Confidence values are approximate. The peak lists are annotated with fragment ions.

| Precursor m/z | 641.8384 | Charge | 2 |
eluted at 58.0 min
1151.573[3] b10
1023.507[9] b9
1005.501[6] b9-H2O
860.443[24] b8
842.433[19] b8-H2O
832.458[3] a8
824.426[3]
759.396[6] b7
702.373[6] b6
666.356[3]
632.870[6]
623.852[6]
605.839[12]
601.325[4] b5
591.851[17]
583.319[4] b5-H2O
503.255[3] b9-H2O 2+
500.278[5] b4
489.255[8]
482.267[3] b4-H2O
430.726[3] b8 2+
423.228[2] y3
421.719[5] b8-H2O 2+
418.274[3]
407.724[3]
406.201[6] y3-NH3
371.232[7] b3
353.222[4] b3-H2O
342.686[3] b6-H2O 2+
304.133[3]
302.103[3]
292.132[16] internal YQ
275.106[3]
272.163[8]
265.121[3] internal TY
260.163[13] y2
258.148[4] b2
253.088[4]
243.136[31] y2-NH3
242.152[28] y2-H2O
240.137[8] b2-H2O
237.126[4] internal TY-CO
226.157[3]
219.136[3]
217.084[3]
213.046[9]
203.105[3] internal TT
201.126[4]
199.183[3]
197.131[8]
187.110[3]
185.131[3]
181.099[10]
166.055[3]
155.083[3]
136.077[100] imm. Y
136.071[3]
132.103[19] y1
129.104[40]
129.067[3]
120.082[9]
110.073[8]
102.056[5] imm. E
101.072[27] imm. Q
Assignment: KEIETTGTYQL - 99%
Error: +13.2 ppm | Intensity explained: 66% | From protein: Nitric oxide synthase, inducible (NOS2, P35228) | Location: 171-181 | Residues whose order the peaks leave open: K1-E2

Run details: The sample is from Homo sapiens. Experimental condition: strain: HAP1; material: cultured cells; extract: HLA class I immunopeptides (W6/32 immunoprecipitation). The peptides were measured without protease digestion. MS/MS on Q Exactive HF, fragmentation by HCD.